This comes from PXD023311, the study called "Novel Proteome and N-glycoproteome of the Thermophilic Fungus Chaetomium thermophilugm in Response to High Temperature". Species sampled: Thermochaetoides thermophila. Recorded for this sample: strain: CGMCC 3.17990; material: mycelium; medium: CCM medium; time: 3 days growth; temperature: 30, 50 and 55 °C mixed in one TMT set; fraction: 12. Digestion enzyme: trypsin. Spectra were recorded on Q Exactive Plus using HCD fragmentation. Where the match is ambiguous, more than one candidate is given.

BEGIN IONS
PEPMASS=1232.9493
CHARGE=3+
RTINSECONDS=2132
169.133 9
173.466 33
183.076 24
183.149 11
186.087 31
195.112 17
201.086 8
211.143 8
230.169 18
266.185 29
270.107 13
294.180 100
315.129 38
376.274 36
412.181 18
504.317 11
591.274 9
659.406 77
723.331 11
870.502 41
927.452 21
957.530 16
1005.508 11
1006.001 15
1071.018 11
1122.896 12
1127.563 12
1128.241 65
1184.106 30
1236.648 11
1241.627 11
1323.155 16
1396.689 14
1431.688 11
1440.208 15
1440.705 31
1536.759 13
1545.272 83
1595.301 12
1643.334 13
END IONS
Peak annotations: {"183.076": "b2-H2O", "183.149": "PI-CO internal", "186.087": "AN internal", "195.112": "PP internal", "201.086": "b2", "211.143": "PI internal", "230.169": "whole tag", "294.180": "PPV internal", "315.129": "b3", "376.274": "y1", "412.181": "b4", "504.317": "PPVPI internal", "591.274": "b6-NH3", "659.406": "y3", "723.331": "PISFYD internal", "870.502": "y5", "927.452": "y14 2+", "957.530": "y6", "1005.508": "y15 2+", "1006.001": "y15 2+ isotope", "1071.018": "y16 2+", "1127.563": "y17 2+", "1128.241": "y27 3+", "1184.106": "y18 2+", "1241.627": "y19 2+", "1323.155": "y20 2+", "1396.689": "y21 2+", "1431.688": "y10", "1440.208": "y22 2+", "1440.705": "y22 2+ isotope", "1536.759": "y24-NH3 2+", "1545.272": "y24 2+", "1643.334": "y26 2+"}
Suggested sequence: (ac)-SANPPVPISFYDIIMRPPVEENAC(cam)SPNPWK(tmt)
P(correct): 99%
Other candidates: -
Mods: acetylation on the N-terminus, carbamidomethylation on C24 and a TMT 6/10/11-plex tag on K30; Calculated monoisotopic mass: 3695.8319 Da; Precursor mass error: -1.6 ppm; Backbone bonds with an ion: 18 of 29; Protein: GST N-terminal domain-containing protein (CTHT_0068990, G0SH75); Protein positions: 2-31